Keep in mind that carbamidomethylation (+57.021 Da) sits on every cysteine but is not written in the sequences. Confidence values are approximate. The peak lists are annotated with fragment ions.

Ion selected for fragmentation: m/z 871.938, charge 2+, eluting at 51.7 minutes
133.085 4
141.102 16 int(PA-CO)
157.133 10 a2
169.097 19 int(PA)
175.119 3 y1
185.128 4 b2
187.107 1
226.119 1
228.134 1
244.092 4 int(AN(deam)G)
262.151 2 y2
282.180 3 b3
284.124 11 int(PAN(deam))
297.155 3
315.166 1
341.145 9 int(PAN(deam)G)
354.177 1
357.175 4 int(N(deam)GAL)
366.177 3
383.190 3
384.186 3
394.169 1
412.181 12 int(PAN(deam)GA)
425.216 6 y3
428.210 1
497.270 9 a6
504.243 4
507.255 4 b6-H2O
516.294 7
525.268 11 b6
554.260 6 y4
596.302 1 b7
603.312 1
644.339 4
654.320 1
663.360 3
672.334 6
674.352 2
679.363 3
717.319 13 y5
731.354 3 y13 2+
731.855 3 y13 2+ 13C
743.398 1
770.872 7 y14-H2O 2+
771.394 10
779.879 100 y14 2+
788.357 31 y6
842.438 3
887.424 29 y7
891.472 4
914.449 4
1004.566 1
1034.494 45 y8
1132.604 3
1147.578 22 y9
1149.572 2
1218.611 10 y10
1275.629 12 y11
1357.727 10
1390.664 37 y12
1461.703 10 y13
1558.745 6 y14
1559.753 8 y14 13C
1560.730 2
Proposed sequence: AIPAN(deam)GALFVAYEYSR
Est. probability: 99%
PTMs: deamidation on N5
Elemental formula: C81H119N19O24
Calculated monoisotopic mass: 1741.8675 Da
Share of listed intensity explained: 83%
Bond coverage: 14 of 15
Source protein: Mitochondrial ornithine transporter 2 (SLC25A2, Q9BXI2)
Location: 276-291
Residues the ladder does not order: A1-I2

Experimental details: Organism of origin: Homo sapiens. Peptides were produced with trypsin as the protease. Note that fragmentation was by HCD.